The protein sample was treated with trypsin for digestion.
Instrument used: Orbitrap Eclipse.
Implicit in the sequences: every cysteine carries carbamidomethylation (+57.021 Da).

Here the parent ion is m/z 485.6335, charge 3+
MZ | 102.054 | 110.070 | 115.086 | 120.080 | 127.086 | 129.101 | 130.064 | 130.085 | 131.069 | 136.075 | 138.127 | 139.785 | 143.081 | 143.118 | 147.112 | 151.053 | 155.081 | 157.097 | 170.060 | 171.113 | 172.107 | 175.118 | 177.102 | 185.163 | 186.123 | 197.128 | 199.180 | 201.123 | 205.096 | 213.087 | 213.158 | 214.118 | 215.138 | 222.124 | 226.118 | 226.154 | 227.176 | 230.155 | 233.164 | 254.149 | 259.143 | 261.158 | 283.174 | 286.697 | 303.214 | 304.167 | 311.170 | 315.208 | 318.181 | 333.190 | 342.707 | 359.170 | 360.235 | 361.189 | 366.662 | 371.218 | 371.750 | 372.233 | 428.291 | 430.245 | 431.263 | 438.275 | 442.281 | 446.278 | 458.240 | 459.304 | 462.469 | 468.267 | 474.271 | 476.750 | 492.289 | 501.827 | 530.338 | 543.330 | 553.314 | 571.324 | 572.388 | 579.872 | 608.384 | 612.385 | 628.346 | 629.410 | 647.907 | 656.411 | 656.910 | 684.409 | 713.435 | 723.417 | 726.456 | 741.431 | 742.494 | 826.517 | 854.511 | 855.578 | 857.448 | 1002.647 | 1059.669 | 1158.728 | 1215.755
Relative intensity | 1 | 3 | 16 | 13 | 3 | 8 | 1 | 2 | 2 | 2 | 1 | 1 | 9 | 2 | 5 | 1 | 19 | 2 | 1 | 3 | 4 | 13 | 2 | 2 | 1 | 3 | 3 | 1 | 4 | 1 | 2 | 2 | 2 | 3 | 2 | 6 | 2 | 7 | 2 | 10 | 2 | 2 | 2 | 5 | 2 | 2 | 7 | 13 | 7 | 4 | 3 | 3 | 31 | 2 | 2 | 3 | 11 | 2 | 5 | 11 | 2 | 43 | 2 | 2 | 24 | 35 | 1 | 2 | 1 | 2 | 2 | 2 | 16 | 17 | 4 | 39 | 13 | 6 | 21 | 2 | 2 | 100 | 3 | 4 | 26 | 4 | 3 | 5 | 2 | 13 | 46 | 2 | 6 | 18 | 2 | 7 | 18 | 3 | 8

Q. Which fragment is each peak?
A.
ion	m/z
y1 +R	175.118
y2 +K	303.214
y3 +G	360.235
y4 +V	459.304
y4^2	230.155
y5 +L	572.388
y5^2	286.697
y6 +G	629.410
y6^2	315.208
y7 +L	742.494
y7^2	371.750
y8 +L	855.578
y8^2	428.291
y9 +F	1002.647
y9^2	501.827
y10 +G	1059.669
y10^2	530.338
y11 +V	1158.728
y11^2	579.872
y12 +G	1215.755
y12^2	608.384
y13^2 +P	656.910
y13^3	438.275
b2 +AA	143.081
y3-NH3^2	172.107
y4-NH3	442.281
y6-NH3	612.385
b3-H2O	222.124
a2	115.086
internal-PG-CO	127.086
internal-GV-CO	129.101
internal-LG-CO	143.118
internal-PG	155.081
internal-GV	157.097
internal-LG	171.113
internal-GF-CO	177.102
internal-LV-CO	185.163
internal-GK	186.123
internal-LL-CO	199.180
internal-GF	205.096
internal-LV	213.158
internal-GVG	214.118
internal-APG	226.118
internal-LL	227.176
internal-FL-CO	233.164
internal-PGV	254.149
internal-FL	261.158
internal-VGF	304.167
internal-PGVG	311.170
internal-GFL	318.181
internal-GVGF	361.189
internal-GFLL	431.263
internal-PGVGF	458.240
internal-PGVGFL	571.324
immonium F	120.080

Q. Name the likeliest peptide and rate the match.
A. AAPGVGFLLGLVGKR, probability 99%